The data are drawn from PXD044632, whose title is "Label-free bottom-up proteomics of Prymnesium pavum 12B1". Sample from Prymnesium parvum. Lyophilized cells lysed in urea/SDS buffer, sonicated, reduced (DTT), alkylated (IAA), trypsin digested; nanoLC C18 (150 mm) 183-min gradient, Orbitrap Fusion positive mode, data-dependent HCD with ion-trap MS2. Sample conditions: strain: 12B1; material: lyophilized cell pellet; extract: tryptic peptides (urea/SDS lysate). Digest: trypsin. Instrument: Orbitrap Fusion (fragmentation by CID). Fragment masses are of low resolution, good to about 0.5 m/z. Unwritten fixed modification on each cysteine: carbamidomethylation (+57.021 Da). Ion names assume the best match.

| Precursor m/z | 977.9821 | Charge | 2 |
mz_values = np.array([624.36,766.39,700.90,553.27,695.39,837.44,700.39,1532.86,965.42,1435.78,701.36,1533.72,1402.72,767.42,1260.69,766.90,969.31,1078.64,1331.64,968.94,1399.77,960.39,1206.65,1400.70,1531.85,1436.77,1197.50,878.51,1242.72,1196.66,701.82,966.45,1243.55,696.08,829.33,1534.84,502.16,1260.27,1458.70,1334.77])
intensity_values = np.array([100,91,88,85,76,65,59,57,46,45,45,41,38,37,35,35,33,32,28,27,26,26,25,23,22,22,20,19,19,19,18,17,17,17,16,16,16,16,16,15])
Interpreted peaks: {"553.27": "y4", "624.36": "y5 +A", "695.39": "y6 +A", "766.39": "y7 +A", "837.44": "y8 +A", "965.42": "y9 +Q", "1078.64": "y10 +L", "1206.65": "y11 +Q", "1334.77": "y12 +Q", "1435.78": "y13 +T", "1534.84": "y14 +V", "1260.69": "b11", "1331.64": "b12 +A", "1402.72": "b13 +A", "502.16": "b4-H2O", "1242.72": "b11-H2O", "969.31": "prec-H2O²⁺", "966.45": "y9 isotope", "1243.55": "b11-H2O isotope", "1436.77": "y13 isotope"}
What it could be:
#1 EQYVTQQLQAAAASQYR (confidence 0.99)
Modified residues: none
Error: -2.5 ppm
Explained intensity: 57%
Cleavages seen: 11 of 16
Protein match: Meiosis-specific nuclear structural protein 1 (AB1Y20_020762, A0AB34JVQ0)
Observed mass: 1953.950 Da